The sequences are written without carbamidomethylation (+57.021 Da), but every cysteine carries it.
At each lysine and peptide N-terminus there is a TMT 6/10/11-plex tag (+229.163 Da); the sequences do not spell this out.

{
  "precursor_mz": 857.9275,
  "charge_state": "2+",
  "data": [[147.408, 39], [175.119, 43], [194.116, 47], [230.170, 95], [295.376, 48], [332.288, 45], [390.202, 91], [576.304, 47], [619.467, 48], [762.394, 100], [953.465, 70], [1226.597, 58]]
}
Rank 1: CVSYVDSIQQMR
Estimated probability: 90%
Theoretical neutral mass: 1713.8381 Da
Precursor mass error: +1.4 ppm
Intensity explained: 69%
Cleavages seen: 5 of 11
Protein: Tyrosine-protein kinase ABL1 (ABL1, P00519)
Residues: 1067-1078
Species: Homo sapiens
Precursor neutral mass: 1713.840 Da
Order taken from the database: Y4-D6, S7-M11
Fragment assignments: y1 (175.119); cleaved tag (230.170); b1 (390.202); b3 (576.304); y6 (762.394); b6 (953.465); y10 (1226.597)

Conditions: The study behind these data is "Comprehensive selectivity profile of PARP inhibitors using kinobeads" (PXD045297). Organism of origin: Homo sapiens. Digestion protease: trypsin.